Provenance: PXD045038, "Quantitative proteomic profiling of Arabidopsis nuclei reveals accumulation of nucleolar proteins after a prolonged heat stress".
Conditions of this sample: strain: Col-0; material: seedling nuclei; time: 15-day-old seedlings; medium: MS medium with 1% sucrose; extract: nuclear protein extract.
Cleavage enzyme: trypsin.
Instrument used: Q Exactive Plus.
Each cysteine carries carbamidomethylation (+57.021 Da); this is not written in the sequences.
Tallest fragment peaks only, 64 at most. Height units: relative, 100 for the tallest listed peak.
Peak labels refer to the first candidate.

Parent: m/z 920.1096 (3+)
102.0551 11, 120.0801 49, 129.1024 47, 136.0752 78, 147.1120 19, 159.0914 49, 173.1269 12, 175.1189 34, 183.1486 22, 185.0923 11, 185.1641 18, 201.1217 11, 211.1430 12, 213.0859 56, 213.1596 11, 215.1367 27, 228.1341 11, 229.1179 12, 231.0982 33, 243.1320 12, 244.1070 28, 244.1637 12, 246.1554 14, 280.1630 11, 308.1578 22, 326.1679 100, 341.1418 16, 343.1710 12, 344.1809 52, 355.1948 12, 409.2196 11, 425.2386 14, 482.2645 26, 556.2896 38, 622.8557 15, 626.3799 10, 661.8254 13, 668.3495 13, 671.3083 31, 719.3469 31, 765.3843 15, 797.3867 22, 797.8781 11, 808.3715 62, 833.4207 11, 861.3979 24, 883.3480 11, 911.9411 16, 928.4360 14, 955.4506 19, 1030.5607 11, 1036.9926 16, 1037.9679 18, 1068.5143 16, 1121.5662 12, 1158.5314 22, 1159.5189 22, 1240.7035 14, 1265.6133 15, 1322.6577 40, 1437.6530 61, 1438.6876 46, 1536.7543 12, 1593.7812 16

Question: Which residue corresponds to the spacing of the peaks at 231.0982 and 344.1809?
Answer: Observed 113.0827, residue mass 113.0841, matched to leucine or isoleucine (L/I).

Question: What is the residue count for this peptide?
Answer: It contains 26 residues.

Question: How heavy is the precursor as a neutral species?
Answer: Mass (neutral) 2757.307 Da, computed as (m/z − 1.00728) × 3.

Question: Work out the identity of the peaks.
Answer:
175.1189 → y1 +R
246.1554 → y2 +A
409.2196 → y3 +Y
556.2896 → y4 +F
671.3083 → y5 +D
808.3715 → y6 +H
1121.5662 → y9 +SLI
1265.6133 → y11 +GS
1322.6577 → y12 +G
661.8254 → y12^2+
1437.6530 → y13 +N[Deamidated]
719.3469 → y13^2+
1536.7543 → y14 +V
1593.7812 → y15 +G
797.3867 → y15^2+
911.9411 → y18^2+ +TGA
955.4506 → y19^2+ +S
1036.9926 → y20^2+ +Y
1158.5314 → y22^2+ +GW
231.0982 → b2 +ET
344.1809 → b3 +I
213.0859 → b2-H2O
326.1679 → b3-H2O
425.2386 → b4-H2O
482.2645 → b5-H2O
668.3495 → b6-H2O
102.0551 → a1
173.1269 → int. SL-CO
185.1641 → int. IV-CO
201.1217 → int. SL
213.1596 → int. IV
228.1341 → int. AGV
244.1070 → int. GW
120.0801 → imm(F)
136.0752 → imm(Y)
159.0914 → imm(W)

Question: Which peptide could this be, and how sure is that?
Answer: ETIVGWYSTGAGVN[Deamidated]GGSSLIHDFYAR, 0.99

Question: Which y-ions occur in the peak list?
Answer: y1, y2, y3, y4, y5, y6, y9, y11, y12, y13, y14, y15, y18, y19, y20 and y22.